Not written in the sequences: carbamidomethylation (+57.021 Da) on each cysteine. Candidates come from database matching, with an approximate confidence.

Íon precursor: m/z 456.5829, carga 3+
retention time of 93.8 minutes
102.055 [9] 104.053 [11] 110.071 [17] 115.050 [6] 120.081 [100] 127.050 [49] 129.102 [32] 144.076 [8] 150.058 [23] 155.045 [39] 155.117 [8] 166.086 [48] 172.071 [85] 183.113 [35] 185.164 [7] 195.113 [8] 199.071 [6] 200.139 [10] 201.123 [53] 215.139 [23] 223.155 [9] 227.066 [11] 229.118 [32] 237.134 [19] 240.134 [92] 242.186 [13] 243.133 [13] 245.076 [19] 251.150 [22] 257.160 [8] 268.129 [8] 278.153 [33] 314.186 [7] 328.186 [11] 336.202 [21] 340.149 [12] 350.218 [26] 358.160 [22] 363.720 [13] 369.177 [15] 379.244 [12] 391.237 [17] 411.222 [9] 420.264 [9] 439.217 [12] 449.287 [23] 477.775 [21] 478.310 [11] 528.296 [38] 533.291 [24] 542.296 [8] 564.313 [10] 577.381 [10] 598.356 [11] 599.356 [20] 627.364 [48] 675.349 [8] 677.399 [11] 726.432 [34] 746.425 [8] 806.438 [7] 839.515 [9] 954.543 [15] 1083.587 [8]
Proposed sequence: GNIEDLVVHIKM, 0.99
Modifications: none
Molecular formula: C60H102N16O18S
Theoretical neutral mass: 1366.7279 Da
Precursor error: -0.7 ppm
Matched intensity: 46%
Bonds covered: 10 of 11
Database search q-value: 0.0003
Peptide ends: one end was not made by the enzyme
Residues the ladder does not order: G1-N2
Explained peaks: 102.06 imm E | 104.05 imm M | 110.07 imm H | 144.08 a2 | 150.06 y1 | 155.05 b2-NH3 | 172.07 b2 | 257.16 a3 | 268.13 b3-NH3 | 278.15 y2 | 314.19 y5++ | 328.19 internal DLV | 336.20 internal VVH | 340.15 internal IED-H2O | 350.22 internal VHI | 358.16 internal IED | 363.72 y6++ | 379.24 internal HIK | 391.24 y3 | 420.26 y7++ | 449.29 internal LVVH | 477.78 y8++ | 478.31 internal VHIK | 528.30 y4 | 533.29 y9-H2O++ | 542.30 y9++ | 627.36 y5 | 726.43 y6 | 839.52 y7 | 954.54 y8 | 1083.59 y9

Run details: Biological source: Homo sapiens. The sample: material: prefrontal cortex, sarkosyl-insoluble filament extract; clinical group: FTLD-TDP type C; extract: sarkosyl-insoluble, chymotrypsin digest; fraction: 1. Proteins were subjected to digestion with chymotrypsin. Mass spectrometer Q Exactive Plus, fragmentation HCD.